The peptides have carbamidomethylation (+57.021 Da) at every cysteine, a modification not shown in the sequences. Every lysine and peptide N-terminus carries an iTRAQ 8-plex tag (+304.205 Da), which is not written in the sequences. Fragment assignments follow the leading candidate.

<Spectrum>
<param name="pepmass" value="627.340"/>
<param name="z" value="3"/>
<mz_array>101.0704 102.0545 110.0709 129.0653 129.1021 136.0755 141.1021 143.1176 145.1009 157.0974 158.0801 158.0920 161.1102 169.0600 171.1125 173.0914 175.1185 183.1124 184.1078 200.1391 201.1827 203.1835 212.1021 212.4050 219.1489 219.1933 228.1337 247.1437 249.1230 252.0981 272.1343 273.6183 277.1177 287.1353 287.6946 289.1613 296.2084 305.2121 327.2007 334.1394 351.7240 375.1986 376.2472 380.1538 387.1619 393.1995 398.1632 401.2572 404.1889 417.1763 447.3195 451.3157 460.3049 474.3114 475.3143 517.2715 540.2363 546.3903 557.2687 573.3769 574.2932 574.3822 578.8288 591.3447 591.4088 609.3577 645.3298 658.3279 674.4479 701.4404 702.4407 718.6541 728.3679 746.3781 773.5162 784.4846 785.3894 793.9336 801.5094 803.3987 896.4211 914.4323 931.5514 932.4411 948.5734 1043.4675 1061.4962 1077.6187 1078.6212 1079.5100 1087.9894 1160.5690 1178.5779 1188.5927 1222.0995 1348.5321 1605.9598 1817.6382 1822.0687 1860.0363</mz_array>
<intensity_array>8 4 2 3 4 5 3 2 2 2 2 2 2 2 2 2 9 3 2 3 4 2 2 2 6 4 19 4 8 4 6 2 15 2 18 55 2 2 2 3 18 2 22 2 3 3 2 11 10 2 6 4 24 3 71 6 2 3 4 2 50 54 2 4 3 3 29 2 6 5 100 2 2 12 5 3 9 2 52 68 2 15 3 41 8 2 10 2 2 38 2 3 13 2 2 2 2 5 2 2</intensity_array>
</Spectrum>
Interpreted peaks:
- 101.0704: immonium Q
- 102.0545: immonium E
- 129.0653: AG internal
- 143.1176: GI-28 internal
- 158.0920: y1-17
- 171.1125: GI internal
- 173.0914: TA internal
- 175.1185: y1
- 200.1391: VQ-28 internal
- 219.1489: VF-28 internal
- 228.1337: VQ internal
- 247.1437: VF internal
- 249.1230: FE-28 internal
- 272.1343: y2-17
- 277.1177: FE internal
- 287.1353: GTAG internal
- 289.1613: y2
- 305.2121: cleaved tag
- 327.2007: VVQ internal
- 334.1394: FEG internal
- 375.1986: QVF internal
- 376.2472: b1
- 387.1619: y3-17
- 393.1995: y8-18(2+)
- 404.1889: y3
- 447.3195: a2
- 475.3143: b2
- 517.2715: y4
- 546.3903: a3
- 557.2687: y5-17
- 574.2932: y5
- 574.3822: b3
- 645.3298: y6
- 674.4479: a4
- 702.4407: b4
- 728.3679: y7-18
- 746.3781: y7
- 773.5162: a5
- 784.4846: b5-17
- 785.3894: y8-18
- 801.5094: b5
- 803.3987: y8
- 914.4323: y9-18
- 931.5514: b6-17
- 932.4411: y9
- 948.5734: b6
- 1061.4962: y10-18
- 1077.6187: b7
- 1078.6212: b7 isotope
- 1079.5100: y10
- 1160.5690: y11-18
- 1178.5779: y11
Proposed peptide: AVVQVFEGTAGIDNR - high, 99%
Modifications: only the fixed ones
Cleavages seen: 14 of 14
Neutral mass: 1878.998 Da

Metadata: Organism(s): Phaeodactylum tricornutum. The sample: material: cells; fraction: fraction 1. Which instrument? LTQ Orbitrap Velos.